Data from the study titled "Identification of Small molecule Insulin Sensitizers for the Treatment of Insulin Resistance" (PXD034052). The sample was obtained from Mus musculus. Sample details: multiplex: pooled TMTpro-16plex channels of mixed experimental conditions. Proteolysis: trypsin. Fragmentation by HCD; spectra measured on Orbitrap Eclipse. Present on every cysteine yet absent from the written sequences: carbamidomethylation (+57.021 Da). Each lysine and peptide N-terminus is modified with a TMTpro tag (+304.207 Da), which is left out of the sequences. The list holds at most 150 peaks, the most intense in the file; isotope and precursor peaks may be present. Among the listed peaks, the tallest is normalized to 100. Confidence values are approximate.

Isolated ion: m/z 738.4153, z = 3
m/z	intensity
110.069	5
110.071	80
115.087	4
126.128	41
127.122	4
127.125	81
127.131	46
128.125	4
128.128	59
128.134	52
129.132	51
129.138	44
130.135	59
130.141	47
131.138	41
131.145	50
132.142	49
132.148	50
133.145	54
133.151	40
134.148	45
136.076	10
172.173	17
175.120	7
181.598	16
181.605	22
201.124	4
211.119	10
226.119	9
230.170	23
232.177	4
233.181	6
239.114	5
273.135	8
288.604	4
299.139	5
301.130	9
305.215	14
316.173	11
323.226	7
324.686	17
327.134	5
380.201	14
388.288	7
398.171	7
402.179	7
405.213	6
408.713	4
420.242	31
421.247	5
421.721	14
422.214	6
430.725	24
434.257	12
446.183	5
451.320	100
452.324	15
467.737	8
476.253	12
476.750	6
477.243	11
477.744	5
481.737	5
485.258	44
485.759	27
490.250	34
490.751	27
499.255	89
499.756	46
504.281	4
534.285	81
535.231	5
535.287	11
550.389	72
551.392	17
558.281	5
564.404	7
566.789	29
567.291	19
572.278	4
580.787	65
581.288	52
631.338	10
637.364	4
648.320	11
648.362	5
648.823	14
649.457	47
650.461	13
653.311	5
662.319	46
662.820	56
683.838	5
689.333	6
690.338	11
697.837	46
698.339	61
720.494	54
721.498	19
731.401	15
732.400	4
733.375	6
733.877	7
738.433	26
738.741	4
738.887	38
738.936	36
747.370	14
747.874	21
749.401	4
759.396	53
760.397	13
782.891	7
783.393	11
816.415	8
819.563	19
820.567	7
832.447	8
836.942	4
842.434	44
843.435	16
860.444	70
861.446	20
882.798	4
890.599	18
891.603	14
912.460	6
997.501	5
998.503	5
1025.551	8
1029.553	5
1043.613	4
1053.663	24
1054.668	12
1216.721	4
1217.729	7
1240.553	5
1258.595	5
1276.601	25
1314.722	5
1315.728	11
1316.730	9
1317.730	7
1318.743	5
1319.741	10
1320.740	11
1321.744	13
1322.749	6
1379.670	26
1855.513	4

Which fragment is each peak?
110.071 = H immonium, 126.128 = reporter, 127.122 = reporter, 127.125 = reporter, 127.131 = reporter, 128.125 = reporter, 128.128 = reporter, 128.134 = reporter, 129.132 = reporter, 129.138 = reporter, 130.135 = reporter, 130.141 = reporter, 131.138 = reporter, 131.145 = reporter, 132.142 = reporter, 132.148 = reporter, 133.145 = reporter, 133.151 = reporter, 134.148 = reporter, 136.076 = Y immonium, 211.119 = int TH-CO, 226.119 = int PQ, 239.114 = int TH, 273.135 = int HY-CO, 299.139 = int YY-CO, 301.130 = int HY, 305.215 = cleaved tag, 327.134 = int YY, 398.171 = int YYA, 402.179 = int THY, 405.213 = int YAVA, 420.242 = b1, 421.247 = b1 M+1, 451.320 = y1, 452.324 = y1 M+1, 490.250 = b6-H2O²⁺, 490.751 = b6-H2O²⁺ M+1, 499.255 = b6²⁺, 499.756 = b6²⁺ M+1, 534.285 = b2, 535.231 = int HYYA, 535.287 = b2 M+1, 550.389 = y2, 551.392 = y2 M+1, 572.278 = b7-NH3²⁺, 580.787 = b7²⁺, 581.288 = b7²⁺ M+1, 631.338 = b3, 649.457 = y3, 650.461 = y3 M+1, 653.311 = b8-H2O²⁺, 662.319 = b8²⁺, 662.820 = b8²⁺ M+1, 697.837 = b9²⁺, 698.339 = b9²⁺ M+1, 720.494 = y4, 721.498 = y4 M+1, 731.401 = a4, 732.400 = a4 M+1, 747.370 = b10²⁺, 747.874 = b10²⁺ M+1, 759.396 = b4, 760.397 = b4 M+1, 782.891 = b11²⁺, 783.393 = b11²⁺ M+1, 819.563 = y5, 820.567 = y5 M+1, 832.447 = a5, 842.434 = b5-H2O, 843.435 = b5-H2O M+1, 860.444 = b5, 861.446 = b5 M+1, 890.599 = y6, 891.603 = y6 M+1, 997.501 = b6, 998.503 = b6 M+1, 1053.663 = y7, 1054.668 = y7 M+1, 1216.721 = y8

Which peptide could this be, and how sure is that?
DNPQTHYYAVAVVK
Conf.: 99%
Runners-up: nothing close

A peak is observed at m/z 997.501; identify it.
m/z 997.501 is identified as b6, representing the first 6 residues (DNPQTH), charge 1+.

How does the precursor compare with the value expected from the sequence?
Referenced to the computed m/z of 738.4119, the error is +4.7 ppm.

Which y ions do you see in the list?
y1, y2, y3, y4, y5, y6, y7 and y8.